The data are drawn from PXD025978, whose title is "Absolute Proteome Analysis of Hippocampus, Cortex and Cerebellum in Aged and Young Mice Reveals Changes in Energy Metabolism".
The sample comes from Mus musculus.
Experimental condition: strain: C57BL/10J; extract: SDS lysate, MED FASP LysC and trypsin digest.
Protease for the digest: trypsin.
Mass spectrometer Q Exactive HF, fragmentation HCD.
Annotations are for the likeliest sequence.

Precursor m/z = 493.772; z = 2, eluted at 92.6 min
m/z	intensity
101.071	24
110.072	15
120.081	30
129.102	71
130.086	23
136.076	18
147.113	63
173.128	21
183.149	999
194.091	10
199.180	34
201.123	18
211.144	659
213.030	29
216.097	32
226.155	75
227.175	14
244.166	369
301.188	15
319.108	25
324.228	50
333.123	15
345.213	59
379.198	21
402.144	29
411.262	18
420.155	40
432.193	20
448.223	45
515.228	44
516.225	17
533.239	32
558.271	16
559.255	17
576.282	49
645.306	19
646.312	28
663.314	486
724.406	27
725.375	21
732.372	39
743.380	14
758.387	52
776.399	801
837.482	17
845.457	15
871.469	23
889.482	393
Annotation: y1 +K 147.11, y2 +P 244.17, y3 +T 345.21, y4 +C 448.22, y5 +Q 576.28, y6 +S 663.31, y7 +I 776.40, y8 +L 889.48, b2 +PL 211.14, b3 +I 324.23, b4 +S 411.26, b7 +QCT 743.38, y1-H2O 129.10, y1-NH3 130.09, y2-H2O 226.16, y5-H2O 558.27, y5-NH3 559.26, y6-H2O 645.31, y7-H2O 758.39, y8-H2O 871.47, a2 183.15, internal IS-CO 173.13, internal LI-CO 199.18, internal IS 201.12, internal SQ 216.10, internal LI 227.18, internal SQC 319.11, internal QCT 333.12, internal SQCT 420.16, internal ISQC 432.19, imm(Q) 101.07
Best hit: PLISQCTPK (confident, 99%)
Mods: none | Calculated monoisotopic mass: 985.5267 Da | Bonds covered: 8 of 8 | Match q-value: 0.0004 | Taxon: Mus musculus | Precursor neutral mass: 985.529 Da | Cleavage: one end was not made by the enzyme | Residues the ladder does not order: none